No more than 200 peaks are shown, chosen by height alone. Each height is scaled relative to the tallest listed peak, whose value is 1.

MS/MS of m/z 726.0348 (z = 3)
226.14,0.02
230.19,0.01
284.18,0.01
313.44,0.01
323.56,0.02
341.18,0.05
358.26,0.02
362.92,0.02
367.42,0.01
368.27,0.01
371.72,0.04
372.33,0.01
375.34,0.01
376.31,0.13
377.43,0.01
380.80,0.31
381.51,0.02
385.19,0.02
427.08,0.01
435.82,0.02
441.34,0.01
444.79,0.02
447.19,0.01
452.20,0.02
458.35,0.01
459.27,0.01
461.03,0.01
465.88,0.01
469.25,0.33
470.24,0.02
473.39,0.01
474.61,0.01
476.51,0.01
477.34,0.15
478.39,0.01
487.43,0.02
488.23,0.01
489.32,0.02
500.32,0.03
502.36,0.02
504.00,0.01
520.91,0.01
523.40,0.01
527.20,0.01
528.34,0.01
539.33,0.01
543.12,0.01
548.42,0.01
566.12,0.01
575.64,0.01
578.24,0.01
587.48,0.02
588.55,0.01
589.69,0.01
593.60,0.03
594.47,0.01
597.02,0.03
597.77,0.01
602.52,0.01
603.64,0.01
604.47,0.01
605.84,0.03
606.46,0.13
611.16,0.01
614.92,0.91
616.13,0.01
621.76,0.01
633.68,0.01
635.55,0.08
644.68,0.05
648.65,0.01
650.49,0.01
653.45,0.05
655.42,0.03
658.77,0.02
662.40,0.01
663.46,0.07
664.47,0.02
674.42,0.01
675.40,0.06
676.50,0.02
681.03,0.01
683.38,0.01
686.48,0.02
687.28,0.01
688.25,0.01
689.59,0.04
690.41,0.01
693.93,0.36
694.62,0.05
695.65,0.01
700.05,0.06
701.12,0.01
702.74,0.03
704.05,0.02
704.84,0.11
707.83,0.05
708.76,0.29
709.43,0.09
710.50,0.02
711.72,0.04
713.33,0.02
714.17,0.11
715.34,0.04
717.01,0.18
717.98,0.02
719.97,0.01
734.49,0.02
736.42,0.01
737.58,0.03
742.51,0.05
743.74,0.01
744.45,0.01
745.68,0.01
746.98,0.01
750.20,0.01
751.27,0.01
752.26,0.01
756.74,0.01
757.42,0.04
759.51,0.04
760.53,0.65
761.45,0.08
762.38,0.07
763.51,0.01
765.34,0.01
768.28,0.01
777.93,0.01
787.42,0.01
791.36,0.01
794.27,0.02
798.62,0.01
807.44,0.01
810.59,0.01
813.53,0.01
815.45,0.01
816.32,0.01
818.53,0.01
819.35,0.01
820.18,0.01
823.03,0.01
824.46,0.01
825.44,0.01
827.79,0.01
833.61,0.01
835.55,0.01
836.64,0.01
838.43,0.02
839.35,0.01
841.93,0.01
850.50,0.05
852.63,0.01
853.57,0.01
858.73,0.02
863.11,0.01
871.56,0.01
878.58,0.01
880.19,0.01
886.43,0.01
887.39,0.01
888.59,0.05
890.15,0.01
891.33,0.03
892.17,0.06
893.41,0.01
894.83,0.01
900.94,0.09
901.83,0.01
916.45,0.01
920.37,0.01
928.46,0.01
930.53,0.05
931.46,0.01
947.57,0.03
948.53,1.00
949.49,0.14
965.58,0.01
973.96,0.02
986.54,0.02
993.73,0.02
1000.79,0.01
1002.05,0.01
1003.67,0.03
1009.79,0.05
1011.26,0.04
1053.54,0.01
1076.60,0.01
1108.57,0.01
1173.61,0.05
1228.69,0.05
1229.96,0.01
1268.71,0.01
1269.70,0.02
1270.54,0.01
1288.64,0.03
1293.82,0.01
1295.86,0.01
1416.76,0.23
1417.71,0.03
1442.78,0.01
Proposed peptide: (tmt)-C(cam)VGESWPQDQPWTK(tmt)
Confidence in the match: 99%
Modifications: a TMT 6/10/11-plex tag on the N-terminus, carbamidomethylation on C1 and a TMT 6/10/11-plex tag on K14; Theoretical neutral mass: 2175.0825 Da; Mass error: +0.0 ppm; Intensity explained: 54%; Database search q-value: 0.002; Species: Homo sapiens; Neutral mass: 2175.083 Da; Peptide ends: one end was not made by the enzyme; Order not fixed by the main ion series: C1-E4, P7-Q8
Annotated peaks: b6 = 948.53 | y8(2+) = 614.92 | y4 = 760.53 | y4(2+) = 380.80 | b10(2+) = 708.76 | b10 = 1416.76 | y2 = 477.34 | b6 M+1 = 949.49 | y1 = 376.31 | b13(2+) = 900.94 | y4 M+1 = 761.45 | y3 = 663.46 | b4 = 675.40 | b12(2+) = 850.50 | y9(2+) = 707.83 | y5 = 888.59 | y8 = 1228.69 | b6-H2O = 930.53 | b8 = 1173.61 | b11(2+) = 757.42 | b10 M+1 = 1417.71 | b9 = 1288.64 | y6 = 1003.67 | b8(2+) = 587.48 | y6(2+) = 502.36 | y6-NH3 = 986.54 | b4 M+1 = 676.50 | y3 M+1 = 664.47 | y1 M+1 = 377.43 | b6-H2O M+1 = 931.46 | y2 M+1 = 478.39

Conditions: The sample was obtained from Homo sapiens. Experimental condition: run type: fraction series; strain: Jurkat; material: cells; health: T-cell acute lymphoblastic leukemia cell line; time: 4 hours; tmt channels: vehicle (DMSO) x3, ALV1 1 µM, ALV2 1 µM; fraction: 10. Peptides were generated by digestion with trypsin. Note that the data were acquired on Orbitrap Fusion Lumos with CID fragmentation. Expect fragment mass errors of up to 0.5 m/z.